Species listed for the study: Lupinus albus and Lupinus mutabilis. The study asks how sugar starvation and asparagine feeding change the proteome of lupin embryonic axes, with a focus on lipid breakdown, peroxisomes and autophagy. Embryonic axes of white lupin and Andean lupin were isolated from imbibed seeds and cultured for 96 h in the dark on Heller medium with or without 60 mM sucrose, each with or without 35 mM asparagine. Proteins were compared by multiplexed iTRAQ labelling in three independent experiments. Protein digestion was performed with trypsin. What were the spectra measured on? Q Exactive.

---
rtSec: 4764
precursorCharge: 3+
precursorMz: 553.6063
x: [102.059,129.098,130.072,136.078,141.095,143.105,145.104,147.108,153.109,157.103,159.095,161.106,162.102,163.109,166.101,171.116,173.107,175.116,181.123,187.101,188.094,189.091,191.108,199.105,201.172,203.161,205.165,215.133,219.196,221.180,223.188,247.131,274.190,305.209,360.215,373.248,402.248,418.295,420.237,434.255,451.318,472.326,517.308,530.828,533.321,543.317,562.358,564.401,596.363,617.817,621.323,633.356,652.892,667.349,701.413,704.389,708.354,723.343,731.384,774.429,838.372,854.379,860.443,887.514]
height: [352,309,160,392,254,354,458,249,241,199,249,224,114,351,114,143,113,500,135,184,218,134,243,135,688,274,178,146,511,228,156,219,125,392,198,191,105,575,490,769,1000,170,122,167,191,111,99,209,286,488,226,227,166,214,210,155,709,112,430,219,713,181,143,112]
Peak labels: 175.12 y1 | 274.19 y2 | 472.33 y4 | 621.32 y5 | 708.35 y6 | 434.26 b1 | 723.34 b4 | 838.37 b5
Ranking:
1. (+304.21)-ESSDDISC(+45.99)VVVR (confidence 99%)
Mods: an iTRAQ 8-plex tag on the N-terminus and methylthio (MMTS) blocking on C8
Calculated mass: 1657.7958 Da
Precursor error: +0.8 ppm
Explained intensity: 19%
Cleavages seen: 8 of 11
Measured neutral mass: 1657.797 Da
Stretches of unproven order: S2-D4